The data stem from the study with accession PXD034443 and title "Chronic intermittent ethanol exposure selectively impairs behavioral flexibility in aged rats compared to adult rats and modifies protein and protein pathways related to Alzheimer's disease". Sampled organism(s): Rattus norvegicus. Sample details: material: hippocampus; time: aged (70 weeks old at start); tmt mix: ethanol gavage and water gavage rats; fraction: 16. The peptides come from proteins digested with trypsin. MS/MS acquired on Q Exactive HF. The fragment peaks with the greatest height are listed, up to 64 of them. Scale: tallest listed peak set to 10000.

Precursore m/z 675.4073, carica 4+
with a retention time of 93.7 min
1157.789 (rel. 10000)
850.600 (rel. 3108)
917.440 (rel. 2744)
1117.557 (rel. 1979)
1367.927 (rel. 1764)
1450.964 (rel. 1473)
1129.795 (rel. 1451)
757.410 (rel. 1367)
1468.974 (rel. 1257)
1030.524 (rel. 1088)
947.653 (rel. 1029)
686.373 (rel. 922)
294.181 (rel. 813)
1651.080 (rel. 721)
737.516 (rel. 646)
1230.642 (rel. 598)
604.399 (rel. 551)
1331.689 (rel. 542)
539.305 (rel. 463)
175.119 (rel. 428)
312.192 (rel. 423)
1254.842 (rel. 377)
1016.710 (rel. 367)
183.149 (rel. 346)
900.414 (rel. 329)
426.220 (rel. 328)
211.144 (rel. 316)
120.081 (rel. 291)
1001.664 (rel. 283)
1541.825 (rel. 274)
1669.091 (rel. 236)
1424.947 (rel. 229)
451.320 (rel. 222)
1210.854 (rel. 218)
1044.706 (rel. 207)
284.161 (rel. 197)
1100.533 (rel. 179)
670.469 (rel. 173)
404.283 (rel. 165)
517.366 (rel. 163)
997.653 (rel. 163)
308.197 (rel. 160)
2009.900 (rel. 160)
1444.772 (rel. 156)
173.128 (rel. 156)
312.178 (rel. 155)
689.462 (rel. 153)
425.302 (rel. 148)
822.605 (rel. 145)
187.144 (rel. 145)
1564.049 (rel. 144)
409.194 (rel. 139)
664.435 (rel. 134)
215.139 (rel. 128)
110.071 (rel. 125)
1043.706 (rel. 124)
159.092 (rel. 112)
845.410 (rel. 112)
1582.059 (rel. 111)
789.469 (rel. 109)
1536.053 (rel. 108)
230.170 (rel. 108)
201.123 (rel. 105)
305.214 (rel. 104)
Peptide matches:
  (tmtpro)-K(tmtpro)LPPLPLTLSLC(cam)AFLNHR (almost certain)
Modifications: a TMTpro tag on the N-terminus, a TMTpro tag on K1 and carbamidomethylation on C12 | Formula: C113[13C]14H210N28[15N]4O29S | Intensity explained: 91% | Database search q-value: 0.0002 | Protein match: Mitochondrial import receptor subunit TOM40 homolog (Tomm40, Q75Q40) | Protein's organism: Rattus norvegicus | Measured neutral mass: 2697.600 Da
Peaks accounted for:
110.071: imm. H
120.081: imm. F
173.128: internal-LS-CO
175.119: y1
183.149: internal-LP-CO
187.144: internal-LT-CO
201.123: internal-LS
211.144: internal-LP
215.139: internal-LT
294.181: internal-PLT-H2O
305.214: cleaved tag
308.197: internal-LPP
312.178: y2
312.192: internal-PLT
409.194: y3-NH3
426.220: y3
539.305: y4
686.373: y5
737.516: b1
757.410: y6
822.605: a2
850.600: b2
900.414: y7-NH3
917.440: y7
947.653: b3
1016.710: a4
1030.524: y8
1044.706: b4
1100.533: y9-NH3
1117.557: y9
1129.795: a5
1157.789: b5
1230.642: y10
1254.842: b6
1331.689: y11
1367.927: b7
1444.772: y12
1450.964: b8-H2O
1468.974: b8
1541.825: y13
1564.049: b9-H2O
1582.059: b9
1651.080: b10-H2O
1669.091: b10